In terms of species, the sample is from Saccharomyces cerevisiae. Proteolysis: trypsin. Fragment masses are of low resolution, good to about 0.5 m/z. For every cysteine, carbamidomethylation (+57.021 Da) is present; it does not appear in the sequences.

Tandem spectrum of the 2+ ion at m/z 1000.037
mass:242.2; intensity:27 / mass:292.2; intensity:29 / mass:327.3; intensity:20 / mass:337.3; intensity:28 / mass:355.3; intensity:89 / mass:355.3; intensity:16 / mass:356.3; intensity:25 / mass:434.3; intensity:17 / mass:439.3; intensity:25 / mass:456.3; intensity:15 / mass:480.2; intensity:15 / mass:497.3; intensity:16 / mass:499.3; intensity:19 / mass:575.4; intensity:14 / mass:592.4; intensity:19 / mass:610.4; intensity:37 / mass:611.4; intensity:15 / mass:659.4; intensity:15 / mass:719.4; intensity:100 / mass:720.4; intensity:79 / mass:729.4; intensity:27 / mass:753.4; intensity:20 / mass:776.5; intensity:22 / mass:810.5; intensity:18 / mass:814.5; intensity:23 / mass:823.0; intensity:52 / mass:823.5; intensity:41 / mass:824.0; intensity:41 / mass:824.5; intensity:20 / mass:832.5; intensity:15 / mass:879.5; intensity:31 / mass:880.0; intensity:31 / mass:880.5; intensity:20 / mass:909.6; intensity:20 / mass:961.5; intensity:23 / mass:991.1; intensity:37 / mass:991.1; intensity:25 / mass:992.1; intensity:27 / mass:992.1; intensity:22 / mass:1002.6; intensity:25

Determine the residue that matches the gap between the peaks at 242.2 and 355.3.
The spacing comes out at 113.1. That corresponds to leucine or isoleucine (L/I), residue mass 113.1.

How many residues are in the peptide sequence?
A total of 18 residues.

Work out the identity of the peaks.
b2: 242.2
a3: 327.3
b3-H2O: 337.3
b3: 355.3
y3 or b4-H2O: 434.3
b6-H2O: 592.4
b6: 610.4
b6 isotope: 611.4
y6: 719.4
b8: 810.5
y7-H2O: 814.5
y15++: 823.0
y7: 832.5
y16++: 879.5
b9: 909.6
y8: 961.5
p-H2O++: 991.1

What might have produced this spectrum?
1. QLLPSASLVEELPSTTWK: 99%